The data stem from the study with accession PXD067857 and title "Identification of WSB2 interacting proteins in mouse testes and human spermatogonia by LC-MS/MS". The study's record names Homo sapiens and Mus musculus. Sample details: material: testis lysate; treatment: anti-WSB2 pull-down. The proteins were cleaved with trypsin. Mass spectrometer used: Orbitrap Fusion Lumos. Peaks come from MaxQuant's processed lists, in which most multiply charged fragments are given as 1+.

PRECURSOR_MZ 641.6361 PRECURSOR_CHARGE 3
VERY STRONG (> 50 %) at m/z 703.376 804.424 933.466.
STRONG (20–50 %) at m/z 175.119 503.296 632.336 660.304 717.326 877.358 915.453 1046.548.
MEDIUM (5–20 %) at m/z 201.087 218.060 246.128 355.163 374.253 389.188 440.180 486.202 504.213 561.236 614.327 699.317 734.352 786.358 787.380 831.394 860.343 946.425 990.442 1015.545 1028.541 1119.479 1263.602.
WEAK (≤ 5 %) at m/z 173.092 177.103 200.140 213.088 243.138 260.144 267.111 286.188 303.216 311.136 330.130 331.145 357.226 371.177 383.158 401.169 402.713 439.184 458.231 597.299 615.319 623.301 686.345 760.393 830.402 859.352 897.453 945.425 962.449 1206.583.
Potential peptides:
#1 KMEDGVGC[Carbamidomethyl]LETAEEAKR (99%)
Molecular formula: C77H131N23O30S2 | Explained intensity: 85% | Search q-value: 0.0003 | Source protein: Myosin-9 (Myh9, Q8VDD5) | Species: Mus musculus | Observed mass: 1921.886 Da | Stretches of unproven order: K1-M2
Fragment annotation: 173.092 = int. TA, 175.119 = y1, 200.140 = int. AK, 201.087 = int. AE, 218.060 = int. GC[Carbamidomethyl], 260.144 = b2, 286.188 = y2-NH3, 303.216 = y2, 330.130 = int. AEE, 331.145 = int. GC[Carbamidomethyl]L, 357.226 = y3-NH3, 371.177 = b3-H2O, 374.253 = y3, 389.188 = b3, 401.169 = int. EDGV, 402.713 = y7^2, 439.184 = b8^2, 458.231 = y8-H2O^2, 486.202 = b4-H2O, 503.296 = y4, 504.213 = b4, 561.236 = b5, 614.327 = y5-H2O, 623.301 = y11-H2O^2, 632.336 = y5, 660.304 = b6, 686.345 = y6-NH3, 699.317 = b7-H2O, 703.376 = y6, 717.326 = b7, 804.424 = y7, 859.352 = b8-H2O, 877.358 = b8, 915.453 = y8-H2O, 933.466 = y8, 962.449 = a9, 990.442 = b9, 1028.541 = y9-H2O, 1046.548 = y9, 1119.479 = b10, 1206.583 = y10, 1263.602 = y11